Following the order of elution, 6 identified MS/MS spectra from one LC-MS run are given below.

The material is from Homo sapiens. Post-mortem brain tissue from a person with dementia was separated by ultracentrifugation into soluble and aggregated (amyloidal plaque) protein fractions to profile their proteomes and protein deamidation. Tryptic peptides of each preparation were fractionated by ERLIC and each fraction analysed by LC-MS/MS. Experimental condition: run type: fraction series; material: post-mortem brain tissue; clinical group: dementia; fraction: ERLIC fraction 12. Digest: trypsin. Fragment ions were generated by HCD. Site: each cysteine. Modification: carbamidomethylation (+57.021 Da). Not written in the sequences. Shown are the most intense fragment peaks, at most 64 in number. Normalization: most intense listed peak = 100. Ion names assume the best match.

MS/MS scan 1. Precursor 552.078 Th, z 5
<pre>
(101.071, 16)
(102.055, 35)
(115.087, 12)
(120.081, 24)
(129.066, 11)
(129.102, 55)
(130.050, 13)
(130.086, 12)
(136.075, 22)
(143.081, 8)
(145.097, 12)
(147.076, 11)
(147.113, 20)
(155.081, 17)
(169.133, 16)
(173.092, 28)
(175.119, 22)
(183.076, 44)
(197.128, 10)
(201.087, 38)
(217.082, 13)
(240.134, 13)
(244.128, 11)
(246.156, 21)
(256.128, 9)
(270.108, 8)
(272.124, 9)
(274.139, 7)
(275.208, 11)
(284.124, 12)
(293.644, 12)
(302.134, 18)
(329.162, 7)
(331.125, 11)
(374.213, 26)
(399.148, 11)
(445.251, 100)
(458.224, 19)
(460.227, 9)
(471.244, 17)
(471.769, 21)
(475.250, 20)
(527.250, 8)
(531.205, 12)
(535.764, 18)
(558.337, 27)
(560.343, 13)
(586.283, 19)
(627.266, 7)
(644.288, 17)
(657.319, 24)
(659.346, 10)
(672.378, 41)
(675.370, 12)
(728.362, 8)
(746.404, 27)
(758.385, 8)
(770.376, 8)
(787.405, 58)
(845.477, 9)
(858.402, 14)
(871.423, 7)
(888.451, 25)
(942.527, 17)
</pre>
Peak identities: y1-18 = 129.102, imm(E) = 102.055, y7 = 746.404, b6 = 657.319, y9^2 = 471.769, y1 = 147.113, b4 = 458.224, b5 = 586.283, y9 = 942.527, imm(Q) = 101.071, y5 = 560.343, b5^2 = 293.644, y6 = 675.370, y1-17 = 130.086, b2 = 244.128, y2 = 275.208, int(AAE) = 272.124, y8 = 845.477, b7 = 728.362, b6^2 = 329.162
Top candidate: KDDVQAAEAEAN(+0.98)KKDEAPVADGVEKK (0.85) or something else (0.15)
Protein match: Neuromodulin (GAP43, P17677)
Neutral mass: 2755.354 Da
Residues the ladder does not order: K1-D2, D3-V4, E8-A17, G22-E24

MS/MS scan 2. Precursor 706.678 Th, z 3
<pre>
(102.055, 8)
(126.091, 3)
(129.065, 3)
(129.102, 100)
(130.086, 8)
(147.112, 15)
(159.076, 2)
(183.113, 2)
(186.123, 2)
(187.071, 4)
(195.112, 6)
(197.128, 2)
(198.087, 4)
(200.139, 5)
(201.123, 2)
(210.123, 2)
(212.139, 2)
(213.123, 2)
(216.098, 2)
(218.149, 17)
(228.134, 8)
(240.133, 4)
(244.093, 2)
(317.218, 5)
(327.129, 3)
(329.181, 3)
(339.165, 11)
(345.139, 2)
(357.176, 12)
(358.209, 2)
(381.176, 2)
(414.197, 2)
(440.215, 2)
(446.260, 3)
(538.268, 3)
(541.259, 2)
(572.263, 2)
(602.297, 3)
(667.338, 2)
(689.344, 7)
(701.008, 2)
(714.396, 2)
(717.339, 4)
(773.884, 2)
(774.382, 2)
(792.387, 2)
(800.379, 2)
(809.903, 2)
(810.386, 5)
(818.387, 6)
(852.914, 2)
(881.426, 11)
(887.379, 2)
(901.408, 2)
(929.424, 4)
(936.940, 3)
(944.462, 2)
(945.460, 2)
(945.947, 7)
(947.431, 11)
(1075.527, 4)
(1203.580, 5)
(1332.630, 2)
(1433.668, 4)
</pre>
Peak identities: y1-18 = 129.102, y2 = 218.149, y1 = 147.112, b3 = 357.176, b3-18 = 339.165, y9 = 947.431, y18^2 = 881.426, y1-17 = 130.086, b2 = 228.134, imm(E) = 102.055, y19^2 = 945.947, y7 = 689.344, y8 = 818.387, y3 = 317.218, a2 = 200.139, y12 = 1203.580, int(EG) = 187.071, y10 = 1075.527, y14 = 1433.668, y14^2 = 717.339, int(GSA-18) = 198.087, y9-18 = 929.424, a3 = 329.181, y10^2 = 538.268, y4 = 446.260, y19-18^2 = 936.940, int(GA) = 129.065, y12^2 = 602.297, y13 = 1332.630, b4 = 414.197, y2-17 = 201.123, b7-18 = 667.338, int(EGSA) = 345.139, b18^2 = 901.408, y15^2 M+1 = 774.382, int(EGG) = 244.093, b6 = 572.263, int(GSA) = 216.098, y17^2 = 852.914, int(SA) = 159.076, y8-18 = 800.379, y15^2 = 773.884, b2-18 = 210.123
Top candidate: (+42.01)-GKEGSALTEGAKEEGGEEVAK (0.99)
Protein match: Band 4.1-like protein 3 (EPB41L3, Q9Y2J2)
Neutral mass: 2117.012 Da
Residues the ladder does not order: G1-K2, S5-A6, G10-A11, G15-E17

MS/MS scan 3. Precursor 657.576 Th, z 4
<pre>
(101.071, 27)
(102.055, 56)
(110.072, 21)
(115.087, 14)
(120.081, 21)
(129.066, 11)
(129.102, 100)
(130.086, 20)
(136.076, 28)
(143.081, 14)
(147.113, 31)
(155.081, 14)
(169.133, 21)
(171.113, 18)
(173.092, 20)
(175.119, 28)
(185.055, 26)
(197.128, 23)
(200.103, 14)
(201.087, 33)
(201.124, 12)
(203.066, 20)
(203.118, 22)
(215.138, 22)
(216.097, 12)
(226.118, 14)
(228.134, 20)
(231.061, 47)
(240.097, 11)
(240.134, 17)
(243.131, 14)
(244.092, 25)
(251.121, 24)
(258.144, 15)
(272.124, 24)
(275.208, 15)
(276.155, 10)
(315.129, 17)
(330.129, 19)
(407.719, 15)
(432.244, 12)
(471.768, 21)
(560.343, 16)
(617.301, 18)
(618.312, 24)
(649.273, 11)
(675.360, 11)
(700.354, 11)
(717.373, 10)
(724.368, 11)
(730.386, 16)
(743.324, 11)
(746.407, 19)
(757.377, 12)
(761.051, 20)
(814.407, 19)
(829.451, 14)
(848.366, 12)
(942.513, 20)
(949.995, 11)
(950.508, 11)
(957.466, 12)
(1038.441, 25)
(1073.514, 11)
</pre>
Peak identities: y1-18 = 129.102, imm(E) = 102.055, b2 = 231.061, y1 = 147.113, imm(Q) = 101.071, int(ADG) = 244.092, int(AAE) = 272.124, y9^2 = 471.768, a2 = 203.066, y9 = 942.513, y1-17 = 130.086, b3 = 330.129, y7 = 746.407, int(EAN) = 315.129, y5 = 560.343, y2 = 275.208, y18^2 = 949.995, y20^3 = 700.354, y6 = 675.360
Top candidate: DDVQAAEAEANKKDEAPVADGVEKK (0.90)
Protein match: Neuromodulin (GAP43, P17677)
Neutral mass: 2626.275 Da
Residues the ladder does not order: Q4-A5, A6-E7, A8-A16, P17-V18, G21-E23

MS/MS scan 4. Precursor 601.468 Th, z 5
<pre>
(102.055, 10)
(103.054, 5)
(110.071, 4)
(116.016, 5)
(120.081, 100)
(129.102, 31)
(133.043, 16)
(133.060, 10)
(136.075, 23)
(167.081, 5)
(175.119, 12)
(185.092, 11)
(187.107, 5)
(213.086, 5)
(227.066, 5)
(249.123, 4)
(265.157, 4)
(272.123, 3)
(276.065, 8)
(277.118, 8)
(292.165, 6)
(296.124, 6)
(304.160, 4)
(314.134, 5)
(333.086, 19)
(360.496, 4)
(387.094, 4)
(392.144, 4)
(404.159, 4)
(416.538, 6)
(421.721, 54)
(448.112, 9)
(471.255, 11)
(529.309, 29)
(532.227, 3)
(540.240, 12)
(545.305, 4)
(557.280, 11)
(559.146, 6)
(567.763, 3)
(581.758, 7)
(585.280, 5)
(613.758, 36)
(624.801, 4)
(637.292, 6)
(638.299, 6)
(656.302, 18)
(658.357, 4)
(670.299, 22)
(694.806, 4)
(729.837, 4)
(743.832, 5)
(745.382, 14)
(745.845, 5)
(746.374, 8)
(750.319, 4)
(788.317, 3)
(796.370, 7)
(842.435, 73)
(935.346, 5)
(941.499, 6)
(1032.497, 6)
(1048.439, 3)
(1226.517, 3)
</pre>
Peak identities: imm(F) = 120.081, y7 = 842.435, y7^2 = 421.721, b10^2 = 613.758, y4 = 529.309, imm(Y) = 136.075, b11^2 = 670.299, int(DCG) = 333.086, imm(C(cam)) = 133.043, y6 = 745.382, b9^2 = 540.240, y1 = 175.119, int(PS) = 185.092, y8^2 = 471.255, y10^2 = 557.280, imm(E) = 102.055, int(DCGD) = 448.112, int(FE) = 277.118, int(DC) = 276.065, y11^2 = 637.292, b2 = 292.165, int(PSE-18) = 296.124, y8 = 941.499, int(PSE) = 314.134, b12^2 = 743.832, int(PS-18) = 167.081, int(FE-28) = 249.123, y12^2 = 694.806, b9^3 = 360.496, y4^2 = 265.157, y13-18^2 = 750.319, y2 = 304.160, int(FED) = 392.144, int(GDV) = 272.123, b10 = 1226.517
Top candidate: YKDSAQRDDM(+15.99)IFEDCGDVPSEPKER (0.99)
Protein match: Sodium/potassium-transporting ATPase subunit beta-1 (ATP1B1, P05026)
Neutral mass: 3002.304 Da
Residues the ladder does not order: Y1-K2, D3-D9, G16-D17, S20-E21, P22-K23

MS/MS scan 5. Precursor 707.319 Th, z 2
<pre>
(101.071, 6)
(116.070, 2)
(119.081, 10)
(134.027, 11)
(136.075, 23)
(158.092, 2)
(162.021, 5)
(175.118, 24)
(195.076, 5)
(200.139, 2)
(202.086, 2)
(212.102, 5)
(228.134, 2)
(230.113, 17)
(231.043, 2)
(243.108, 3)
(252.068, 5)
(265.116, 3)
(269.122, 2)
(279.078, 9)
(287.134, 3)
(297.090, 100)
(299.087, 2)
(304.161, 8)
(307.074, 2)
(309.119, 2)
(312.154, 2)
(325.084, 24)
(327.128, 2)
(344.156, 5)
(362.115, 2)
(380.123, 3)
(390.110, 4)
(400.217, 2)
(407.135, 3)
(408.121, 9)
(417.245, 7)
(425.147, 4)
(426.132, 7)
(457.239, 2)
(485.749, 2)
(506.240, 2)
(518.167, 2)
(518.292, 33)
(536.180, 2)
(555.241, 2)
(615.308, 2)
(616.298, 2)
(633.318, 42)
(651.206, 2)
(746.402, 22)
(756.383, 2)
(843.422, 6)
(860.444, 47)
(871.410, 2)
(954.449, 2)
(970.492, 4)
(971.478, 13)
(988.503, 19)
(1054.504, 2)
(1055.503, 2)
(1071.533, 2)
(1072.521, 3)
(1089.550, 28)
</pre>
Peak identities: y7 = 860.444, y5 = 633.318, y4 = 518.292, y9 = 1089.550, y1 = 175.118, imm(Y) = 136.075, y6 = 746.402, y8 = 988.503, int(TQ) = 230.113, y8-17 = 971.478, y2 = 304.161, y3 = 417.245, y7-17 = 843.422, imm(Q) = 101.071, int(TQN) = 344.156, int(TQ-18) = 212.102, y8-18 = 970.492, b3 = 425.147, y2-17 = 287.134, int(QN) = 243.108, y9-17 = 1072.521, int(YT) = 265.116, b3-18 = 407.135, y8-18^2 = 485.749, y5-18 = 615.308, y5-17 = 616.298, b4-17 = 536.180, y9-18 = 1071.533, int(NI-28) = 200.139, y1-17 = 158.092, int(NI) = 228.134, int(TQNI) = 457.239, y3-17 = 400.217
Top candidate: CYTQNIDTLER at M+1 (0.90)
Protein match: NAD-dependent protein deacetylase sirtuin-2 (SIRT2, Q8IXJ6)
Neutral mass: 1412.623 Da (M+1 peak)
Residues the ladder does not order: C1-Y2

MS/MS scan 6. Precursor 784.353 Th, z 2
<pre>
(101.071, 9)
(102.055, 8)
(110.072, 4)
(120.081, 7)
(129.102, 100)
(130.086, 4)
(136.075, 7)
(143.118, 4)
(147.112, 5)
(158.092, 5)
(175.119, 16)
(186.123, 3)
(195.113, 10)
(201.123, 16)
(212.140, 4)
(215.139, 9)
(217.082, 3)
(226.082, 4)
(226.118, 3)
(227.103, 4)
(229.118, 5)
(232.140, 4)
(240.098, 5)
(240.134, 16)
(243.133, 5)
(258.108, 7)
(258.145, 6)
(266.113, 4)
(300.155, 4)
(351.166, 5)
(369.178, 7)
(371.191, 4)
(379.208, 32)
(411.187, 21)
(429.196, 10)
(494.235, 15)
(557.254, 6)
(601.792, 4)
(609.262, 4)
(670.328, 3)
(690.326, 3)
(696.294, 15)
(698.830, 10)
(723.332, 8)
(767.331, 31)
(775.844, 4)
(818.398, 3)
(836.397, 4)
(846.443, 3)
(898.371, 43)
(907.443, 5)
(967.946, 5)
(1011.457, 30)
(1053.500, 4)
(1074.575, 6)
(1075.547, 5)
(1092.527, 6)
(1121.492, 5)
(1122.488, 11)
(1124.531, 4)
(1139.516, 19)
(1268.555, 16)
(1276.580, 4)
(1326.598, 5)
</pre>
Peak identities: y8 = 898.371, y3 = 379.208, y7 = 767.331, y9 = 1011.457, b3-18 = 411.187, y10 = 1139.516, y11 = 1268.555, y1 = 175.119, int(KE-18) = 240.134, y4 = 494.235, y6 = 696.294, y10-17 = 1122.488, b3 = 429.196, y12^2 = 698.830, imm(Q) = 101.071, imm(E) = 102.055, imm(F) = 120.081, int(EQ) = 258.108, int(KE) = 258.145, b4 = 557.254, y1-17 = 158.092, int(EQ-18) = 240.098, y5 = 609.262, y2 = 232.140, int(EQL) = 371.191, b2 = 300.155, precursor-17^2 = 775.844
Top candidate: (+42.01)-EKEQLMASDDFGR (0.99)
Protein match: Spectrin alpha chain, non-erythrocytic 1 (SPTAN1, Q13813)
Neutral mass: 1566.691 Da
Residues the ladder does not order: none